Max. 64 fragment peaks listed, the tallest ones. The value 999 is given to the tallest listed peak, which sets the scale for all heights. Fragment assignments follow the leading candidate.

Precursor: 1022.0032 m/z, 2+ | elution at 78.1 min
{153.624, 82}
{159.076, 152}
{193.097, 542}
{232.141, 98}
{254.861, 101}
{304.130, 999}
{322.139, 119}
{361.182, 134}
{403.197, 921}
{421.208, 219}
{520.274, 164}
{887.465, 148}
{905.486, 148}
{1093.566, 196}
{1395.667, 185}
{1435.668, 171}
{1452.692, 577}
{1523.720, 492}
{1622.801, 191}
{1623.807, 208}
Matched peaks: 193.097 a1 | 232.141 y2 | 304.130 b2-H2O | 322.139 b2 | 361.182 y3 | 403.197 b3-H2O | 421.208 b3 | 520.274 b4 | 887.465 y8-H2O | 905.486 y8 | 1093.566 y10 | 1395.667 y13 | 1435.668 y14-NH3 | 1452.692 y14 | 1523.720 y15 | 1622.801 y16 | 1623.807 y16 iso1
Rank 1: [Carbamidomethyl]-YTVVAGGNMSTANLFVEGR
Conf.: likely

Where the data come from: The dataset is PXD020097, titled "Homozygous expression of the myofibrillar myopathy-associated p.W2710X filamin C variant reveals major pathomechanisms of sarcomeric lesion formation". In terms of species, the sample is from Mus musculus. The study examines homozygous knock-in mice carrying the myofibrillar myopathy-associated filamin C p.W2711X truncation to uncover mechanisms of sarcomeric lesion formation. Type I and type II fibers were laser-microdissected from soleus muscle of homozygous and wild-type mice and compared by label-free spectral-counting proteomics. Sample conditions: material: soleus muscle fiber sarcoplasm, laser-microdissected; extract: tryptic digest. Peptides were produced with trypsin as the protease. Instrument | Q Exactive.